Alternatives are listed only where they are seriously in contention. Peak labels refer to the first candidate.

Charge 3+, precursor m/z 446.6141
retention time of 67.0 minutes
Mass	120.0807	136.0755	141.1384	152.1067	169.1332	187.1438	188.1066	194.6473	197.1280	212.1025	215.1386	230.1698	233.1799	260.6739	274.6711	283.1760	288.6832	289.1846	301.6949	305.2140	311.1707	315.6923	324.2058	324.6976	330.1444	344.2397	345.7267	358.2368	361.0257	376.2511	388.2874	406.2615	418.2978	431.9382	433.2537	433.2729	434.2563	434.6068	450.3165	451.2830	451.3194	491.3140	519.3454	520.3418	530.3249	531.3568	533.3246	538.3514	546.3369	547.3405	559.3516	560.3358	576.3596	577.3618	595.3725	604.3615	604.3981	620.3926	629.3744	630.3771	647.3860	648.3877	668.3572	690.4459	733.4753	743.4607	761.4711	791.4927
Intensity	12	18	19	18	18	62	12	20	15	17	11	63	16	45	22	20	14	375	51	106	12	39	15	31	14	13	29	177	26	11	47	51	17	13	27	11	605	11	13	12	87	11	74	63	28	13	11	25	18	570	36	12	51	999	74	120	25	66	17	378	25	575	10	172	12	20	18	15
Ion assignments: 451.32 y1 +K(+304.21) | 520.34 y2 +S(-18.01) | 260.67 y2^2 | 577.36 y3 +G | 289.18 y3^2 | 690.45 y4 +I | 345.73 y4^2 | 791.49 y5 +T | 434.26 b1 +(+304.21)-E | 547.34 b2 +L | 648.39 b3 +T | 761.47 b4 +I | 559.35 y3-H2O | 560.34 y3-NH3 | 630.38 b3-H2O | 743.46 b4-H2O | 406.26 a1 | 519.35 a2 | 620.39 a3 | 733.48 a4 | 187.14 internal LT-CO | 197.13 internal LT-H2O | 215.14 internal LT | 305.21 tag ion
Sequence: (+304.21)-ELTIGS(-18.01)K(+304.21)
Assignment confidence: 45%
Not ruled out: (+304.21)-ELTLGS(-18.01)K(+304.21), probability 45%
These differ only by I and L, which have the same mass.

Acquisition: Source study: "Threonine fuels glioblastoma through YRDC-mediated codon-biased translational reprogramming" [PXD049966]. The sample originates from Homo sapiens. Conditions of this sample: strain: GSC456; material: glioblastoma stem cells; health: glioblastoma; fraction: 04. Cleavage enzyme: trypsin. Mass spectrometer: Orbitrap Fusion Lumos. Fragmentation method: HCD.